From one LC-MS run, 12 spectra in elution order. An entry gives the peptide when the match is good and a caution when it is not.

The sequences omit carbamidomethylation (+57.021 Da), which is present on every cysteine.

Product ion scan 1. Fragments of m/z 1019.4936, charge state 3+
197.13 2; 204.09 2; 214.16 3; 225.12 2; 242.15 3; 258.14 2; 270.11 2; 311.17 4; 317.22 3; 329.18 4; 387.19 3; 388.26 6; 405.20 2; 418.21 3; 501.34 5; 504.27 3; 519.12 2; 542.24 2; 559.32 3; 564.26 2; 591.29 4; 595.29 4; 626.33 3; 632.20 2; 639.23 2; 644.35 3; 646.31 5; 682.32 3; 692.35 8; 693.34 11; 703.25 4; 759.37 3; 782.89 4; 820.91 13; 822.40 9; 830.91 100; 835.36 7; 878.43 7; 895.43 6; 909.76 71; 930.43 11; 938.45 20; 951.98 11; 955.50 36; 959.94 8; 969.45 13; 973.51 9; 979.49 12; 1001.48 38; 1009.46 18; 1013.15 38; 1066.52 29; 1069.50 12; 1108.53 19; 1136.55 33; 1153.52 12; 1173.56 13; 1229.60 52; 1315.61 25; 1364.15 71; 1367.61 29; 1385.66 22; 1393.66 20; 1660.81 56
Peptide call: QLSPGDGGAGGQQLEPPREDSTSVTSVEEK isolated at M+1
ID confidence: 0.90
PTMs: none; Share of listed intensity explained: 61%; Protein's organism: Toxoplasma gondii
Peak annotations: 214.16 a2, 225.12 b2-17, 242.15 b2, 258.14 y2-18, 270.11 int. PGD, 311.17 b3-18, 329.18 b3, 387.19 y3-18, 405.20 y3, 504.27 y4, 591.29 y5, 595.29 int. PPRED, 682.32 int. PPREDS, 692.35 y6, 822.40 y15-17^2, 830.91 y15^2, 895.43 y16^2, 909.76 y27^3, 951.98 y17^2, 979.49 y9, 1013.15 prec-18^3, 1066.52 y10, 1108.53 y20^2, 1153.52 b13, 1173.56 b24-18^2, 1229.60 y24^2, 1315.61 y26^2, 1364.15 y27^2, 1660.81 y15

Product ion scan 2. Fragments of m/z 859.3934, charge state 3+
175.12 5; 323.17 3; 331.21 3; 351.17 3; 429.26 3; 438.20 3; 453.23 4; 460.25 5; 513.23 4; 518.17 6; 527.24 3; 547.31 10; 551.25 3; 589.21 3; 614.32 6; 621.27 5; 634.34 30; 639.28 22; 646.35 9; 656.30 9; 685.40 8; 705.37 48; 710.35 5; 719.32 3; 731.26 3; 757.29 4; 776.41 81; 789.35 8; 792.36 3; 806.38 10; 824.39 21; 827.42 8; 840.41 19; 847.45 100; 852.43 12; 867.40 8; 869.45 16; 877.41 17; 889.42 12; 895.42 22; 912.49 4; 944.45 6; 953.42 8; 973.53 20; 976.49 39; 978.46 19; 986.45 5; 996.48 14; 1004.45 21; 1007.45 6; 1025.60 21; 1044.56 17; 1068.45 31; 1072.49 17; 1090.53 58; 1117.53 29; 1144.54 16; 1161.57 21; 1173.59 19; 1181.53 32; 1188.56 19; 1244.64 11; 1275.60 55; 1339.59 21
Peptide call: QPAASNSPAATGDEDANEAAASCVLR isolated at M+3
ID confidence: 0.99
PTMs: only the fixed ones; Share of listed intensity explained: 54%; Protein's organism: Toxoplasma gondii
Peak annotations: 175.12 y1, 351.17 b4-17, 438.20 b5-17, 513.23 int. PAATGD, 547.31 y4, 551.25 b6-18, 634.34 y5, 639.28 b7-17, 656.30 b7, 705.37 y6, 776.41 y7, 789.35 y15^2, 806.38 b9-18, 824.39 b9, 847.45 y8, 877.41 b10-18, 895.42 b10, 976.49 y9, 978.46 b11-18, 996.48 b11, 1090.53 y10, 1144.54 y11-17, 1161.57 y11

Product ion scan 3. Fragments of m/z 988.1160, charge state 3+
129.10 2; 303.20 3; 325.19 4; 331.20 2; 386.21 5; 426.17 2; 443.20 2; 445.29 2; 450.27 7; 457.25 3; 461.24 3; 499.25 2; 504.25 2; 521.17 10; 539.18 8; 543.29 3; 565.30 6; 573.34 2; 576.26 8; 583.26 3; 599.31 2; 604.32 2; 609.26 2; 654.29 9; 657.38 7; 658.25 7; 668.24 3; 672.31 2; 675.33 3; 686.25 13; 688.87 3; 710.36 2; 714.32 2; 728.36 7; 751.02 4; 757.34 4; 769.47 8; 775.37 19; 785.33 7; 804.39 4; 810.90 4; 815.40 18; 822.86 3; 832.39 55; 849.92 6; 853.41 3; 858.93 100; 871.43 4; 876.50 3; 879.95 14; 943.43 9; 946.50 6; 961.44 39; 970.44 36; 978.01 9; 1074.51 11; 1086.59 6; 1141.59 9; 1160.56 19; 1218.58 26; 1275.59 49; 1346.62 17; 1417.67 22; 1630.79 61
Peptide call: AGGAWGTASDGSGPSGEVAAGGSLEGPSSGGASGR isolated at M+1
ID confidence: 0.90
PTMs: none; Share of listed intensity explained: 37%; Protein's organism: Toxoplasma gondii
Peak annotations: 443.20 b5, 504.25 y6, 583.26 b7-18, 654.29 b8-18, 672.31 b8, 775.37 y9, 832.39 y10, 943.43 y11-18, 961.44 y11, 1074.51 y12, 1218.58 y14, 1275.59 y15, 1346.62 y16, 1417.67 y17

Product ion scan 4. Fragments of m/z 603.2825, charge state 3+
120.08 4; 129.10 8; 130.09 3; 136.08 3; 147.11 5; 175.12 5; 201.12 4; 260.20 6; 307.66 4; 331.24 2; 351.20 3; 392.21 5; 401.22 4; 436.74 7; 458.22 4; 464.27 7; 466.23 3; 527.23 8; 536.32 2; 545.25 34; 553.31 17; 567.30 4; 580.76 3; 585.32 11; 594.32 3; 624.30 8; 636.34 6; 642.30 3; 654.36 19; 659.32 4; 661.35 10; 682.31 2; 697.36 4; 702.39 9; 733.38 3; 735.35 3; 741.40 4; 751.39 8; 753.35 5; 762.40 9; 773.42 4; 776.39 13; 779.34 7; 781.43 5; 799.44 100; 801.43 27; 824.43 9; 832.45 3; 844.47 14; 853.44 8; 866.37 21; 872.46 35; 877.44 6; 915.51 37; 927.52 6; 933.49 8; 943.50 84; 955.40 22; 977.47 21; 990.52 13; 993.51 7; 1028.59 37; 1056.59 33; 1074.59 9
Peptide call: RWDSPPISDESADGFK isolated at M+1
ID confidence: 0.90
PTMs: none; Share of listed intensity explained: 14%; Protein's organism: Toxoplasma gondii
Peak annotations: 120.08 imm. F, 129.10 y1-18, 130.09 y1-17, 147.11 y1, 351.20 y3, 458.22 b3, 527.23 b4-18, 545.25 b4, 624.30 y6, 642.30 b5, 753.35 y7, 955.40 y9

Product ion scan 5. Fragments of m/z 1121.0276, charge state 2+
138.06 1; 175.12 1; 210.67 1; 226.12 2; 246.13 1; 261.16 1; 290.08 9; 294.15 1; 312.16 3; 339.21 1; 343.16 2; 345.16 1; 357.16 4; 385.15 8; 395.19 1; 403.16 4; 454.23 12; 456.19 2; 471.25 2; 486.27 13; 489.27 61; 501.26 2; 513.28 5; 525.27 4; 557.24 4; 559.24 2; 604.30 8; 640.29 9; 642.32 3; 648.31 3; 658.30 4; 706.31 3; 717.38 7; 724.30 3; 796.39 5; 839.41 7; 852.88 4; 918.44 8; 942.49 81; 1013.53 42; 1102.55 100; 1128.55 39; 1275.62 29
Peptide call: ECIATTTSTFDAPQLDPSSAK isolated at M+1
ID confidence: 0.90
PTMs: only the fixed ones; Share of listed intensity explained: 62%; Protein's organism: Toxoplasma gondii
Peak annotations: 226.12 int. PQ, 290.08 b2, 343.16 int. PSSA, 345.16 int. CIA, 385.15 b3-18, 403.16 b3, 454.23 int. PQLD, 456.19 b4-18, 471.25 y5-18, 489.27 y5, 557.24 b5-18, 604.30 y6, 717.38 y7, 942.49 y9, 1013.53 y10, 1128.55 y11, 1275.62 y12

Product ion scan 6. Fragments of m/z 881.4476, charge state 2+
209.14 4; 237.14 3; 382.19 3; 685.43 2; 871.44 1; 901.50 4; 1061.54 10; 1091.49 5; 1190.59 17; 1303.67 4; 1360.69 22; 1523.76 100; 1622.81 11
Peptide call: HVYGIECSEIVNIAR isolated at M+2
ID confidence: 0.99
PTMs: only the fixed ones; Share of listed intensity explained: 97%; Protein's organism: Toxoplasma gondii
Peak annotations: 209.14 a2, 237.14 b2, 382.19 b3-18, 685.43 y6, 871.44 prec-18^2, 901.50 y8, 1061.54 y9, 1190.59 y10, 1303.67 y11, 1360.69 y12, 1523.76 y13, 1622.81 y14

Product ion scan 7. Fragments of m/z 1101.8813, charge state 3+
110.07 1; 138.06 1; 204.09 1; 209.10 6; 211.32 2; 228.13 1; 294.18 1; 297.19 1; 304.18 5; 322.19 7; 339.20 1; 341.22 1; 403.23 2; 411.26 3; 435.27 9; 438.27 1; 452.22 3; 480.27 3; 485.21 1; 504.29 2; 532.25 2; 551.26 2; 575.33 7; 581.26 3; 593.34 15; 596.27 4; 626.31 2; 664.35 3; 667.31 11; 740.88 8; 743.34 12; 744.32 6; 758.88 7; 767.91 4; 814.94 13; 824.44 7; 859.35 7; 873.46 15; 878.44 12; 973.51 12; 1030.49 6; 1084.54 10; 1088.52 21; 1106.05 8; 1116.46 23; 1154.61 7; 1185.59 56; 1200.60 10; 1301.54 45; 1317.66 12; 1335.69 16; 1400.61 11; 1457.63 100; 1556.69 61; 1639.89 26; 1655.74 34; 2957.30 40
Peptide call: HAIISAPAKDETTPTLVVGVNAEQDYESSMK isolated at M+2
ID confidence: 0.99
PTMs: none; Share of listed intensity explained: 51%; Protein's organism: Toxoplasma gondii
Peak annotations: 110.07 imm. H, 209.10 b2, 297.19 int. PAK, 304.18 b3-18, 322.19 b3, 411.26 int. PTLV, 435.27 b4, 452.22 y4, 485.21 y8-18^2, 504.29 b5-18, 575.33 b6-18, 581.26 y5, 593.34 b6, 744.32 y6, 758.88 b15-17^2, 814.94 b16-18^2, 859.35 y7, 1116.46 y9, 1301.54 y11, 1335.69 b13, 1400.61 y12, 1457.63 y13, 1556.69 y14

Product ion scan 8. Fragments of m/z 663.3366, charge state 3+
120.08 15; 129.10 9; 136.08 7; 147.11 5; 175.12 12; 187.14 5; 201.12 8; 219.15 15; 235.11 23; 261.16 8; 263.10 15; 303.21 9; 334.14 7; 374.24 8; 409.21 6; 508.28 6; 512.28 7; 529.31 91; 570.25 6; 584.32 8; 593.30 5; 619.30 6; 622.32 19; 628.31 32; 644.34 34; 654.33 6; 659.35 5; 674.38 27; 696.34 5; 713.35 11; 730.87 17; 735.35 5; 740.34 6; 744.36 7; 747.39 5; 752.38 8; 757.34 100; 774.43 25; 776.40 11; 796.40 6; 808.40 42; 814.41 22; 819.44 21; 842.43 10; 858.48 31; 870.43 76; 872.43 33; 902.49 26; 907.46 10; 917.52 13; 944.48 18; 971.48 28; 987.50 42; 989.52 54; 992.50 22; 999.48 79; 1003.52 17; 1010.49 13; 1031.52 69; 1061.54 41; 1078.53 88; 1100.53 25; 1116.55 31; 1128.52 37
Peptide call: NRLEDELEETLDPEKR isolated at M+2
ID confidence: 0.99
PTMs: none; Share of listed intensity explained: 44%; Protein's organism: Toxoplasma gondii
Peak annotations: 175.12 y1, 303.21 y2, 512.28 y4-17, 529.31 y4, 628.31 b5, 644.34 y5, 757.34 b6, 858.48 y7, 870.43 b7, 971.48 a8, 987.50 y8, 999.48 b8, 1100.53 a9, 1116.55 y9, 1128.52 b9

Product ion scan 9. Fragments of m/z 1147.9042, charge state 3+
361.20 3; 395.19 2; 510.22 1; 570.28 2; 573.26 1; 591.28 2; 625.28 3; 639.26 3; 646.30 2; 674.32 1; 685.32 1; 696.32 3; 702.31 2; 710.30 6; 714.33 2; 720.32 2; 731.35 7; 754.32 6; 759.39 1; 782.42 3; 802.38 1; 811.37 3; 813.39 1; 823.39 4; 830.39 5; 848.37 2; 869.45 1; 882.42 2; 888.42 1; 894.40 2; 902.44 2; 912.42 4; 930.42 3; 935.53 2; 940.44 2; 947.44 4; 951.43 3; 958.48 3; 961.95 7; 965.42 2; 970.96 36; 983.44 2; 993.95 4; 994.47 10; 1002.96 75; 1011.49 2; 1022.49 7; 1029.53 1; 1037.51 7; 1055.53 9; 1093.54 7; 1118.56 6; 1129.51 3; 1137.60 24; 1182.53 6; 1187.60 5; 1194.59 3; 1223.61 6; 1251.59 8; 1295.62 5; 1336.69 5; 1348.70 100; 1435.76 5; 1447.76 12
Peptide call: VLEPETLEGSPALVPPAETEEGTAAQIAEEM[Oxidation]SK isolated at M+2
ID confidence: 0.90
PTMs: oxidation on M31; Share of listed intensity explained: 46%; Protein's organism: Toxoplasma gondii
Peak annotations: 395.19 int. PPAE, 510.22 y4, 570.28 int. PETLE, 625.28 int. PPAETE, 639.26 y5, 646.30 y6-64, 710.30 y6, 759.39 y7-64, 782.42 b7, 823.39 y7, 951.43 y8, 958.48 y9-64, 970.96 y19-64^2, 993.95 y19-18^2, 1002.96 y19^2, 1022.49 y9, 1037.51 b10-18, 1055.53 b10, 1093.54 y10, 1187.60 y12-64, 1223.61 b12, 1251.59 y12, 1336.69 b13, 1435.76 b14

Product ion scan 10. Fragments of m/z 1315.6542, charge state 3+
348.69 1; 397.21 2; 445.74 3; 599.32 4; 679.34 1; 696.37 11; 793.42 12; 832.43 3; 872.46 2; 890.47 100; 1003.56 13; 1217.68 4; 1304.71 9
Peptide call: GFLYIHTPIVTASDCEGAGEM[Oxidation]FQVSTLLPPPPPETR isolated at M+1
ID confidence: 0.60
Peak annotations: 348.69 y6^2, 397.21 y7^2, 445.74 y8^2, 599.32 y5, 679.34 y6-17, 696.37 y6, 793.42 y7, 832.43 b7, 872.46 y8-18, 890.47 y8, 1003.56 y9, 1217.68 y11, 1304.71 y12

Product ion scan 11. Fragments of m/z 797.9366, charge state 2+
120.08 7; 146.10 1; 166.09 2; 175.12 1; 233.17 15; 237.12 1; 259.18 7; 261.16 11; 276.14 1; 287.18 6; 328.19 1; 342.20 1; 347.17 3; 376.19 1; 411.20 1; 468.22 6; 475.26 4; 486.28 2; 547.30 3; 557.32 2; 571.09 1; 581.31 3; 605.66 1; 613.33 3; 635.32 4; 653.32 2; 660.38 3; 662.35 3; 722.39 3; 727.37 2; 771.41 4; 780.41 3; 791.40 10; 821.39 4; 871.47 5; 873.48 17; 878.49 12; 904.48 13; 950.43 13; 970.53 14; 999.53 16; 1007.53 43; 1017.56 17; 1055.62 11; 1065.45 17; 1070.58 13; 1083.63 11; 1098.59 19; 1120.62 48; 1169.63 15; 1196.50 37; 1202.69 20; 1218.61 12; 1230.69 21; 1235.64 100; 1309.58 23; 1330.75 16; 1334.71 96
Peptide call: FLVDIERPLFQAF
ID confidence: 0.99
PTMs: none; Share of listed intensity explained: 61%; Protein's organism: Toxoplasma gondii
Peak annotations: 120.08 imm. F, 166.09 y1, 233.17 a2, 237.12 y2, 261.16 b2, 276.14 int. FQ, 328.19 int. LVD, 347.17 y3-18, 475.26 b4, 486.28 int. PLFQ, 722.39 y6, 873.48 b7, 878.49 y7, 970.53 b8, 1007.53 y8, 1083.63 b9, 1120.62 y9, 1202.69 a10, 1218.61 y10-17, 1230.69 b10, 1235.64 y10, 1334.71 y11

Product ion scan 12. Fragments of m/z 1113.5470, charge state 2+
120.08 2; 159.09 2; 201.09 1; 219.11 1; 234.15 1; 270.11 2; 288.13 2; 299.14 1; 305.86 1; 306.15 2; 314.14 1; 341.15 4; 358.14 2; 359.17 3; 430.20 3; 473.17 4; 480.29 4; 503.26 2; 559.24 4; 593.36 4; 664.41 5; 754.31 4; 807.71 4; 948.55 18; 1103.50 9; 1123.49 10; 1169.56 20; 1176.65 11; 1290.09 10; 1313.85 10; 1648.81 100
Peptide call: AESAFAPMEDVEGNLALFVSK isolated at M+1
ID confidence: 0.90
PTMs: none; Share of listed intensity explained: 66%; Protein's organism: Toxoplasma gondii
Peak annotations: 120.08 imm. F, 201.09 b2, 219.11 int. AF, 234.15 y2, 270.11 b3-18, 306.15 int. SAF, 341.15 b4-18, 358.14 int. PME, 473.17 int. PMED, 480.29 y4, 559.24 b6-18, 593.36 y5, 664.41 y6, 948.55 y9, 1176.65 y11, 1648.81 y15

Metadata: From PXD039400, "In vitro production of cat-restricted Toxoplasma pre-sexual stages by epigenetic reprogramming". Species in the dataset: Homo sapiens and Toxoplasma gondii RH. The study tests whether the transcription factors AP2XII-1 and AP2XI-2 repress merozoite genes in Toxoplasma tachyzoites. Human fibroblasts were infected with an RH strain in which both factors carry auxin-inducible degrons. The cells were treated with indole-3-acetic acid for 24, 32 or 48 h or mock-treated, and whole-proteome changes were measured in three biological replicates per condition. Infected human fibroblasts were lysed in cell lysis buffer. Proteins were stacked on a NuPAGE gel and digested in-gel with trypsin. NanoLC-MS/MS used a 200 cm µPAC column, a 360-min gradient and a Q Exactive HF. Conditions of this sample: strain: RH AP2XII-1 mAID / AP2XI-2 mAID; material: infected human foreskin fibroblast cells; genotype: AP2XII-1 and AP2XI-2 conditional double knockdown (auxin-inducible degron); treatment: indole-3-acetic acid (AP2 depletion); time: 48 h; medium: DMEM with 10% fetal bovine serum. Digestion was done with trypsin. For these measurements the instrument was Q Exactive HF.